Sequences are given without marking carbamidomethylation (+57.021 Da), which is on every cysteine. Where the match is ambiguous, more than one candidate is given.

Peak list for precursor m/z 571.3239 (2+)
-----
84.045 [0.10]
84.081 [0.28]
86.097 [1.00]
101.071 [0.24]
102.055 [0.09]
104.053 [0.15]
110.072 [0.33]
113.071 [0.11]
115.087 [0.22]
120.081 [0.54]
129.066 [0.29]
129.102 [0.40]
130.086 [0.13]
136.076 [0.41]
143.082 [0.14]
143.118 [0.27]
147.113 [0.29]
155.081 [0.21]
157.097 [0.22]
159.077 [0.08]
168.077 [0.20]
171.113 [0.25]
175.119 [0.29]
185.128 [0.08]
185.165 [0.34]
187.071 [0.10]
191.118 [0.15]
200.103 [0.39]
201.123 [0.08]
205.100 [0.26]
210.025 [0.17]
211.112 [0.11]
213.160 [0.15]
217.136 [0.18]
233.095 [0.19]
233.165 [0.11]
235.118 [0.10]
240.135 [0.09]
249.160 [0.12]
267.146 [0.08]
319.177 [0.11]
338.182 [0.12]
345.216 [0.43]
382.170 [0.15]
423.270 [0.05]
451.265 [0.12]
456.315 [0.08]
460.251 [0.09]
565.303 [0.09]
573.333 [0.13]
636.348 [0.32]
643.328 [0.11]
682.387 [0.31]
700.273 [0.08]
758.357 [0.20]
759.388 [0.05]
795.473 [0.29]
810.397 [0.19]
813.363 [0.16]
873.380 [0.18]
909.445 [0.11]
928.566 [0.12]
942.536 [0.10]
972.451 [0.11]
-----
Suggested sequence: GAAFLSLHPTK [firm]
Mods: none | Molecular formula: C53H84N14O14 | Error: +3.6 ppm | Explained intensity: 43% | Cleavages seen: 6 of 10 | Measured neutral mass: 1140.633 Da | Cleavage: one end was not made by the enzyme
Ion assignments:
-----
84.045 [0.10] unassigned
84.081 [0.28] imm(K-NH3)
86.097 [1.00] imm(L/I)
101.071 [0.24] a2
102.055 [0.09] unassigned
104.053 [0.15] unassigned
110.072 [0.33] imm(H)
113.071 [0.11] unassigned
115.087 [0.22] unassigned
120.081 [0.54] imm(F)
129.066 [0.29] b2
129.102 [0.40] y1-H2O
130.086 [0.13] y1-NH3
136.076 [0.41] unassigned
143.082 [0.14] unassigned
143.118 [0.27] unassigned
147.113 [0.29] y1
155.081 [0.21] unassigned
157.097 [0.22] unassigned
159.077 [0.08] unassigned
168.077 [0.20] unassigned
171.113 [0.25] unassigned
175.119 [0.29] unassigned
185.128 [0.08] unassigned
185.165 [0.34] unassigned
187.071 [0.10] unassigned
191.118 [0.15] unassigned
200.103 [0.39] b3
201.123 [0.08] unassigned
205.100 [0.26] unassigned
210.025 [0.17] unassigned
211.112 [0.11] unassigned
213.160 [0.15] unassigned
217.136 [0.18] unassigned
233.095 [0.19] unassigned
233.165 [0.11] unassigned
235.118 [0.10] unassigned
240.135 [0.09] unassigned
249.160 [0.12] unassigned
267.146 [0.08] unassigned
319.177 [0.11] unassigned
338.182 [0.12] internal SLH
345.216 [0.43] y3
382.170 [0.15] unassigned
423.270 [0.05] unassigned
451.265 [0.12] internal LSLH
456.315 [0.08] unassigned
460.251 [0.09] b5
565.303 [0.09] unassigned
573.333 [0.13] unassigned
636.348 [0.32] unassigned
643.328 [0.11] unassigned
682.387 [0.31] y6
700.273 [0.08] unassigned
758.357 [0.20] unassigned
759.388 [0.05] unassigned
795.473 [0.29] y7
810.397 [0.19] unassigned
813.363 [0.16] unassigned
873.380 [0.18] unassigned
909.445 [0.11] unassigned
928.566 [0.12] unassigned
942.536 [0.10] y8
972.451 [0.11] unassigned
-----

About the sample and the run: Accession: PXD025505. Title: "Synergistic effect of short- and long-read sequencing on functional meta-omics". Proteolysis: trypsin. For these measurements the instrument was Q Exactive HF.